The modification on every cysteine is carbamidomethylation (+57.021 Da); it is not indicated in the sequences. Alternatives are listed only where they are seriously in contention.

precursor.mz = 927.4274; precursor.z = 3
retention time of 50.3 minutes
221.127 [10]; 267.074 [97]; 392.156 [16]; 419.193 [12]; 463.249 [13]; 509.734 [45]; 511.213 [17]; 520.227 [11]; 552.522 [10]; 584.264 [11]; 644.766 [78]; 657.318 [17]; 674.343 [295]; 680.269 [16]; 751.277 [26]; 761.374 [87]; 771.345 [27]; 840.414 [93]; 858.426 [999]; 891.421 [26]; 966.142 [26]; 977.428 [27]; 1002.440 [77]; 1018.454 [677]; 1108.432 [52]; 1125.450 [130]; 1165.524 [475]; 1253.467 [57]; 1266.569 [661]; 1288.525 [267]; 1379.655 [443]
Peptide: TSTFTCAGANNYLITFCPSPNTSQK
Certainty: 0.90
Mass error: +0.8 ppm; Share of listed intensity explained: 90%; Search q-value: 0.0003; Order not fixed by the main ion series: T1-N11, P20-N21, T22-K25
Marked peaks:
463.249: y4
674.343: y6
761.374: y7
858.426: y8
1018.454: y9
509.734: y9++
1165.524: y10
1266.569: y11
1379.655: y12
1125.450: b11
1288.525: b12
657.318: y6-NH3
840.414: y8-H2O
419.193: b4-H2O
680.269: b6-H2O
1108.432: b11-NH3
392.156: int(NNY)
584.264: int(PSPNTS)

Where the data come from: Peptides were produced with trypsin as the protease. Note that the instrument was Q Exactive.